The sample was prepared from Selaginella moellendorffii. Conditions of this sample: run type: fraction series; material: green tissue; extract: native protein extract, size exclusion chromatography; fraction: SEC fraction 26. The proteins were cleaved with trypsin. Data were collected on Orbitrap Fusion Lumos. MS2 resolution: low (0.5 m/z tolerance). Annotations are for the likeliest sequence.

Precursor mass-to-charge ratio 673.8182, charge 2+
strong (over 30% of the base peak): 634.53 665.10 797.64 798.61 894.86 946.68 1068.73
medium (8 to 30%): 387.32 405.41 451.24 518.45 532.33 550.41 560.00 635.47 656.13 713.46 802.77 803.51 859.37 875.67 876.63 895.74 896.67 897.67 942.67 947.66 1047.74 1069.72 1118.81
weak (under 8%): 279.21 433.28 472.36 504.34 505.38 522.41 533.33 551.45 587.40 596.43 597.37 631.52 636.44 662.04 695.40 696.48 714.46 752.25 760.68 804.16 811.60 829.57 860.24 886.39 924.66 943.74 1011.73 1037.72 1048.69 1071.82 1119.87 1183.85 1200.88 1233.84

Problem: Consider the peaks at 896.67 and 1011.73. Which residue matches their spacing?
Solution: The separation is 115.06, consistent with aspartate (D) at residue mass 115.03.

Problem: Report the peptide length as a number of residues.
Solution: It has 11 residues.

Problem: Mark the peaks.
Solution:
634.53 → y5
797.64 → y6
896.67 → y7
1011.73 → y8
1068.73 → y9
279.21 → b2
451.24 → b4
550.41 → b5
713.46 → b6
924.66 → b8
1037.72 → b9
405.41 → y3-H2O
433.28 → b4-H2O
532.33 → b5-H2O
695.40 → b6-H2O
522.41 → a5
665.10 → p-H2O 2+
533.33 → b5-H2O 13C
551.45 → b5 13C
635.47 → y5 13C
696.48 → b6-H2O 13C
714.46 → b6 13C
798.61 → y6 13C
897.67 → y7 13C
1069.72 → y9 13C

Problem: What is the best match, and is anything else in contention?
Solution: YDGDVYPNLYK
Conf.: almost certain

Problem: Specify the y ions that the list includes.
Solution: y5, y6, y7, y8 and y9.

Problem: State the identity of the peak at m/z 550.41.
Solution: The peak at m/z 550.41 belongs to b5, i.e. the first 5 residues (YDGDV), charge 1+.